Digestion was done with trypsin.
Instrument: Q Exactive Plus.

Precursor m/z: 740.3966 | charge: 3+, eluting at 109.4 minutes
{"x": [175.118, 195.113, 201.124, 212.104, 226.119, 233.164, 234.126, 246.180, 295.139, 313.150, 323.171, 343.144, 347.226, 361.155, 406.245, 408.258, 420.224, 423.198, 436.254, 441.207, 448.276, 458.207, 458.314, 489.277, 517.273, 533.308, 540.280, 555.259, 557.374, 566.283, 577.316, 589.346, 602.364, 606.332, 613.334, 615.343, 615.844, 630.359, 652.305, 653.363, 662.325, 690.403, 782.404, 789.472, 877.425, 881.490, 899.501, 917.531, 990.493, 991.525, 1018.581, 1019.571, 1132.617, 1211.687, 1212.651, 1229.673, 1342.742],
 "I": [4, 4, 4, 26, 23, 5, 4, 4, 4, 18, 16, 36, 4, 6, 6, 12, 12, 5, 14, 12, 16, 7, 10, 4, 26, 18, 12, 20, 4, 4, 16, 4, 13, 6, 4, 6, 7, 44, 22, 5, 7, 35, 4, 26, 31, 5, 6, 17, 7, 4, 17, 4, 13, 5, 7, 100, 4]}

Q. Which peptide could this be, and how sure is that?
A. ISC[Carbamidomethyl]PPPPQIPNTQVIETTVK, probability 99%

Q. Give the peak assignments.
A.
y2	246.18
y3	347.23
y4	448.28
y5	577.32
y6	690.40
y7	789.47
y8	917.53
y9	1018.58
y10	1132.62
y11	1229.67
y11^2	615.34
y12	1342.74
y16^2	881.49
b2	201.12
b3	361.16
b4	458.21
b5	555.26
b6	652.31
b8	877.43
b9	990.49
y11-NH3	1212.65
y11-H2O^2	606.33
b3-H2O	343.14
PP internal	195.11
PN internal	212.10
PQ internal	226.12
PNT-H2O internal	295.14
PNT internal	313.15
PPQ internal	323.17
PPPQ internal	420.22
PPQI internal	436.25
PNTQ internal	441.21
PPPPQ internal	517.27
PPPQI internal	533.31
PNTQV internal	540.28
PPPPQI internal	630.36
PNTQVI internal	653.36
y11^2 iso1	615.84

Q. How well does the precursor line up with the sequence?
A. From the calculated m/z, 740.3962, an error of +0.5 ppm follows.